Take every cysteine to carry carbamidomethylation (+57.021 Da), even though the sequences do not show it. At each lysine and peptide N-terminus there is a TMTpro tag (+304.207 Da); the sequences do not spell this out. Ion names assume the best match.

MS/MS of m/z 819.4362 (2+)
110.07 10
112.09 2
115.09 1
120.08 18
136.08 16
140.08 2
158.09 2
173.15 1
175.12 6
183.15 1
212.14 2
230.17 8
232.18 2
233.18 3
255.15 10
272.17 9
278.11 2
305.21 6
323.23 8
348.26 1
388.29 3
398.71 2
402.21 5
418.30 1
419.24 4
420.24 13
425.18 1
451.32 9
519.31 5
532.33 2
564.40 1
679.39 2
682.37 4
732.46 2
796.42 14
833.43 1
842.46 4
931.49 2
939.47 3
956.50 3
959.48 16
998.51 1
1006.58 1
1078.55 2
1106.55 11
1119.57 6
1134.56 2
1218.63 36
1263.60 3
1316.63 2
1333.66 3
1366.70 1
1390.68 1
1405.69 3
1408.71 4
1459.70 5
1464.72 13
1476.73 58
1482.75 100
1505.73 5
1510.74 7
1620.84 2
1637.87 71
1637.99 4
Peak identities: 175.12 = y1, 272.17 = y2, 419.24 = y3, 532.33 = y4, 679.39 = y5, 842.46 = y6, 956.50 = y7, 1119.57 = y8, 1218.63 = y9, 420.24 = b1, 519.31 = b2, 682.37 = b3, 796.42 = b4, 959.48 = b5, 1106.55 = b6, 1366.70 = b8, 158.09 = y1-NH3, 255.15 = y2-NH3, 402.21 = y3-NH3, 939.47 = y7-NH3, 931.49 = a5, 1078.55 = a6, 1637.87 = prec, 425.18 = int NYF, 112.09 = imm. R-NH3, 120.08 = imm. F, 136.08 = imm. Y, 305.21 = cleaved tag
Rank 1: DVYNYFIFPR
Confidence in the match: very strong
Elemental formula: C74[13C]7H113N15[15N]2O19
Calculated monoisotopic mass: 1636.8574 Da
Error: +0.3 ppm
Matched intensity: 50%
Order not shown by the fragments: none

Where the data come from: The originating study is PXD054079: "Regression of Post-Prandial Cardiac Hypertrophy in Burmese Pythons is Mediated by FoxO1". The sample is from Python bivittatus. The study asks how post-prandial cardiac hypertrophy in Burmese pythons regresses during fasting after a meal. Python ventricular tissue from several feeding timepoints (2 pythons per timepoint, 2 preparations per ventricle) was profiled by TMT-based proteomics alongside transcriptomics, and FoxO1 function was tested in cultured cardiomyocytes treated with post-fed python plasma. The sample: material: heart ventricle tissue; mixed: pooled feeding timepoints (TMT multiplex). Peptides were generated by digestion with trypsin. Tandem mass spectra were obtained on Q Exactive HF-X. Fragment peaks have been charge-reduced to 1+ wherever their charge could be determined.